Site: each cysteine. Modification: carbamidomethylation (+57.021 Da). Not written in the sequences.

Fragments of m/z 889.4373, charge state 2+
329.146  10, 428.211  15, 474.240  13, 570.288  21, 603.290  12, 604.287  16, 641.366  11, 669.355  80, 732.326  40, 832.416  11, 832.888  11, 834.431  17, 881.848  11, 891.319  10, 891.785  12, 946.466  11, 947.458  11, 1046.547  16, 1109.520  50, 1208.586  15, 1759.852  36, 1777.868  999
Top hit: LQEAQVYK(hib)EEGNQR
Posterior probability: 90%
PTMs: hydroxyisobutyrylation on K8 | Monoisotopic mass: 1776.8642 Da | Intensity explained: 90% | Cleavages seen: 7 of 13 | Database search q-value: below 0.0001 | Source protein: Tetratricopeptide repeat protein 9C (Ttc9c, Q810A3) | Residues: 5-18 | Organism: Mus musculus
Assigned peaks: y(4) (474.24), b(5) (570.29), y(5) (603.29), b(6) (669.36), y(6) (732.33), b(7) (832.42), y(13)++ (832.89), y(7) (946.47), b(8) (1046.55), y(8) (1109.52), y(9) (1208.59), parent (1777.87)

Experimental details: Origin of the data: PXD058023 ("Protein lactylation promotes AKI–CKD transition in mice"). Species sampled: Mus musculus. Conditions of this sample: material: kidney. Digestion protease: trypsin. Which instrument? timsTOF Pro. Fragment peaks have been charge-reduced to 1+ wherever their charge could be determined.